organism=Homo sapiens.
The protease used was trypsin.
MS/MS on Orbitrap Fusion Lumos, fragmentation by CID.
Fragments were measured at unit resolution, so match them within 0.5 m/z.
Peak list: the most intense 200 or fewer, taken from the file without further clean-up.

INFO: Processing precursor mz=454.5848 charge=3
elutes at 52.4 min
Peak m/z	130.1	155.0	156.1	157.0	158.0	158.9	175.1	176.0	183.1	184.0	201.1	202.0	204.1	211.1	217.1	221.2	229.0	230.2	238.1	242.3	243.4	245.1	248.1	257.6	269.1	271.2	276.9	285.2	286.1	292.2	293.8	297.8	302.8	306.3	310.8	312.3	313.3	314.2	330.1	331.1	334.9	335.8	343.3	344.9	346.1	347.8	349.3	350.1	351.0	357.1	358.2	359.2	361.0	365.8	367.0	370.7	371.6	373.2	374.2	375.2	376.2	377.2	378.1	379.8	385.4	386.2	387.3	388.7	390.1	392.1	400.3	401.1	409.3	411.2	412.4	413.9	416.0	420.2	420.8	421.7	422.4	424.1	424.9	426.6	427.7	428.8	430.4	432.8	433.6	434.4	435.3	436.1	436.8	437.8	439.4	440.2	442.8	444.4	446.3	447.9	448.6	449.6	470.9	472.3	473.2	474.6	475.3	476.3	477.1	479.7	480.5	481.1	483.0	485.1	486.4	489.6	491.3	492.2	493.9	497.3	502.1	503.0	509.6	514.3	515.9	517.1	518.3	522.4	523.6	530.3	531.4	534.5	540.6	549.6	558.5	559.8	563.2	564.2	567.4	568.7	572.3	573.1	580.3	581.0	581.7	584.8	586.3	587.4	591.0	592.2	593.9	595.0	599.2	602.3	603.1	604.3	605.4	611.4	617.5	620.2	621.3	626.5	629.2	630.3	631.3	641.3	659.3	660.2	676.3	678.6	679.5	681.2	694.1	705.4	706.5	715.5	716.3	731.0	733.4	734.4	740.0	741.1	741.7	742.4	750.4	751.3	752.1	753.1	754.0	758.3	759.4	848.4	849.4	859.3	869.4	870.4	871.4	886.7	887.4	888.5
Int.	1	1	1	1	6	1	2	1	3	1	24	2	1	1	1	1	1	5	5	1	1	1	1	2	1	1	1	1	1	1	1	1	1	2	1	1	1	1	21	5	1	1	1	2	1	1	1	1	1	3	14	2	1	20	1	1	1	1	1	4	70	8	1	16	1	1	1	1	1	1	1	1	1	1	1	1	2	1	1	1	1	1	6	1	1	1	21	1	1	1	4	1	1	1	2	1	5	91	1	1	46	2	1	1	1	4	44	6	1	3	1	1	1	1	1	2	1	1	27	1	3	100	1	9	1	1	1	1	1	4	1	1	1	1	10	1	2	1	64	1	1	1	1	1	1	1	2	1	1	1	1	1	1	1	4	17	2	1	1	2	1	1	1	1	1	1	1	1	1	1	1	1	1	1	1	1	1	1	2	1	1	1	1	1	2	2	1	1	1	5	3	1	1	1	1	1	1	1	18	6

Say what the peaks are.
376.2,y1 +K(tmt)
475.3,y2 +V
887.4,b5
444.4,b5^2
493.9,b6^2 +V
358.2,y1-18
604.3,b3-17
448.6,parent-18^3
359.2,y1-18 M+1
377.2,y1 M+1
476.3,y2 M+1
605.4,b3-17 M+1

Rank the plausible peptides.
(tmt)-EDFEHVK(tmt), strong

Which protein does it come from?
Cadherin-1 (CDH1, P12830), residues 551 to 557.